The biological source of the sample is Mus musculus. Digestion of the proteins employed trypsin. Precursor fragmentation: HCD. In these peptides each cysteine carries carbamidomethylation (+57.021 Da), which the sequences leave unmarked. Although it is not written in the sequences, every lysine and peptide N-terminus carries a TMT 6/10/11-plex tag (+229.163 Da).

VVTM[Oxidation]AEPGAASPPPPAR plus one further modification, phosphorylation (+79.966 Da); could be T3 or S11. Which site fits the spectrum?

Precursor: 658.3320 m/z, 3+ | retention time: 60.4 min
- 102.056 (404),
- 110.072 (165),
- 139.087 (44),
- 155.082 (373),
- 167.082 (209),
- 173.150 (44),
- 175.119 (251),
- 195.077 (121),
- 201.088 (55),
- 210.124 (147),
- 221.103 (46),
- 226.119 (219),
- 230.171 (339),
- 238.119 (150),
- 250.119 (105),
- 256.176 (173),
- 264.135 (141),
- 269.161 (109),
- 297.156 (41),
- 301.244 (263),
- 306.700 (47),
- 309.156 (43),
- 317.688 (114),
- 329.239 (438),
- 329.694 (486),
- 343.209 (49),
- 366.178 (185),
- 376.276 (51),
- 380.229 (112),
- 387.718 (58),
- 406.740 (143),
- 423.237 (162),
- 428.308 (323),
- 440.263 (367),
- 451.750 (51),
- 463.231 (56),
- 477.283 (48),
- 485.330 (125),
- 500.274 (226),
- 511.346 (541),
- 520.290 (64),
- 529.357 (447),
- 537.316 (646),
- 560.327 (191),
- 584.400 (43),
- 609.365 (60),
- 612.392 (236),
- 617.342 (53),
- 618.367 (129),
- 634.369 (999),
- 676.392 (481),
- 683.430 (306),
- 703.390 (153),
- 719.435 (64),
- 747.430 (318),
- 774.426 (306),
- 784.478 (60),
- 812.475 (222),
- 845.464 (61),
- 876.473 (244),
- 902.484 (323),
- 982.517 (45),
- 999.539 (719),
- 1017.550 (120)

The modification is on S11: VVTM[Oxidation]AEPGAAS[Phospho]PPPPAR. b3 at 529.357, b4 at 676.392 and b5 at 747.430 will fit S11 but will not fit T3.

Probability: 0.99
Peak identities:
- y6, 634.369
- y11-H3PO4, 999.539
- y5, 537.316
- b3-H2O, 511.346
- b4, 676.392
- b3, 529.357
- b1, 329.239
- imm E, 102.056
- int PG, 155.082
- y4, 440.263
- cleaved tag, 230.171
- b2, 428.308
- y10-H3PO4, 902.484
- b5, 747.430
- y8-H3PO4, 774.426
- b5-CH4SO, 683.430
- a1, 301.244
- y1, 175.119
- b6, 876.473
- b4-CH4SO, 612.392
- y11-H3PO4^2+, 500.274
- b6-CH4SO, 812.475
- int PGA, 226.119
- y4-NH3, 423.237
- y7-H3PO4, 703.390
- y6^2+, 317.688
- y5^2+, 269.161
- a5, 719.435
- y5-NH3, 520.290
- y9-H3PO4, 845.464
- y8-H3PO4^2+, 387.718
- int AE, 201.088
- y6-NH3, 617.342
- y10-H3PO4^2+, 451.750
- y3, 343.209
- int PGAA, 297.156